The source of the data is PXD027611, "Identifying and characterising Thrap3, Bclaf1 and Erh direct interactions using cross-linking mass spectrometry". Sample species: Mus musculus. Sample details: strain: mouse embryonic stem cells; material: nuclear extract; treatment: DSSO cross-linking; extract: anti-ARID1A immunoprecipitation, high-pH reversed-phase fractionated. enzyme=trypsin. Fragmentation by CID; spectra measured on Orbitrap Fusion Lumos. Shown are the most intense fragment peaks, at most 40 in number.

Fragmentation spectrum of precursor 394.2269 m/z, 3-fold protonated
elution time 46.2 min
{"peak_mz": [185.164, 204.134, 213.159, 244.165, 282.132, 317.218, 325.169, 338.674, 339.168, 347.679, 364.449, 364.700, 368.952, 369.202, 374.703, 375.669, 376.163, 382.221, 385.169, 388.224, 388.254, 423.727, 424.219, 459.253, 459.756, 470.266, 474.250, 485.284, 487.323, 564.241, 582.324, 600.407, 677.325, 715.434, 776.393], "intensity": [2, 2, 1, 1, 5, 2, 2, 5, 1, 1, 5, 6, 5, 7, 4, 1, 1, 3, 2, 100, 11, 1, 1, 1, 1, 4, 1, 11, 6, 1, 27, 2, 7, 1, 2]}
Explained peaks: {"185.164": "int(LV-CO)", "204.134": "y2", "213.159": "int(LV)", "244.165": "y5 2+", "282.132": "b5-H2O 2+", "317.218": "y3", "338.674": "b6-H2O 2+", "339.168": "b6-NH3 2+", "347.679": "b6 2+", "388.224": "p-H2O 3+", "388.254": "y4", "423.727": "b8-H2O 2+", "424.219": "b8-NH3 2+", "470.266": "y9 2+", "487.323": "y5", "564.241": "b5-NH3", "600.407": "y6", "677.325": "b6-NH3", "715.434": "y7", "776.393": "b7-NH3"}
Candidate: QISHDLVAIGK
Conf.: near certain, 99%
Modified residues: none | Elemental formula: C52H89N15O16 | Share of listed intensity explained: 67% | Bond coverage: 7 of 10 | Source protein: BCLAF1 and THRAP3 family member 3 (Bclaf3, A2AG58) | Species: Mus musculus | Neutral mass: 1179.659 Da | Order not fixed by the main ion series: Q1-I2, S3-H4, G10-K11